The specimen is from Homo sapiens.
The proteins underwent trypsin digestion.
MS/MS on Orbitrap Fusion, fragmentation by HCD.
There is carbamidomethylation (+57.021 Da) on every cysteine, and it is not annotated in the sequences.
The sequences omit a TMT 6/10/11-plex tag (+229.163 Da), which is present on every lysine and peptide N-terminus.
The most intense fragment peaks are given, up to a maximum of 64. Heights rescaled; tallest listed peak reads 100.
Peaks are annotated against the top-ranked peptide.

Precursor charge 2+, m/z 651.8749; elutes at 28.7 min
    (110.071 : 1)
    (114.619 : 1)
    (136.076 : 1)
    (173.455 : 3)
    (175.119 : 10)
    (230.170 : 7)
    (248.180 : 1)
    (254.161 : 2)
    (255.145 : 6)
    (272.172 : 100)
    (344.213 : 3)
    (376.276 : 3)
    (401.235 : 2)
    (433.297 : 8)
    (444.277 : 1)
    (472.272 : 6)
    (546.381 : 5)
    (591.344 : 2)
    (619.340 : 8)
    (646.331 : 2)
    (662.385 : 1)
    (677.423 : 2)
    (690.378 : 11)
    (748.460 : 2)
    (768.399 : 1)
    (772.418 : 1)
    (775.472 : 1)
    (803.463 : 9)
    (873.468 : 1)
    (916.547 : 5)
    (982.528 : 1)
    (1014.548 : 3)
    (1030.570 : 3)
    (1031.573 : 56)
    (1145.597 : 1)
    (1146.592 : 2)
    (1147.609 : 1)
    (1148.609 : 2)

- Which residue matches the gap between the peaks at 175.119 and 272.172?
  The residue mass of proline (P) is 97.053, which matches the gap of 97.053.

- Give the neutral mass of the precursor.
  Take the m/z, subtract 1.00728, multiply what remains by 2, and you get 1301.735 Da.

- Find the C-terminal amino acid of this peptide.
  R, that is, arginine.

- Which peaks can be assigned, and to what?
  y1 +R at 175.119 | y2 +P at 272.172 | b1 +N at 344.213 | b2 +G at 401.235 | b3 +A at 472.272 | b4 +F at 619.340 | b5 +A at 690.378 | b6 +L at 803.463 | b7 +L at 916.547 | b8 +D at 1031.573 | y2-H2O at 254.161 | y2-NH3 at 255.145 | b8-NH3 at 1014.548 | a3 at 444.277 | a4 at 591.344 | a5 at 662.385 | a6 at 775.472 | intact tag at 230.170

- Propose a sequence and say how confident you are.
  {"NGAFALLDPR": "99%"}

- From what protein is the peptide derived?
  Protein SPMIP1 (SPMIP1, A0A1B0GUX0), residues 163 to 172.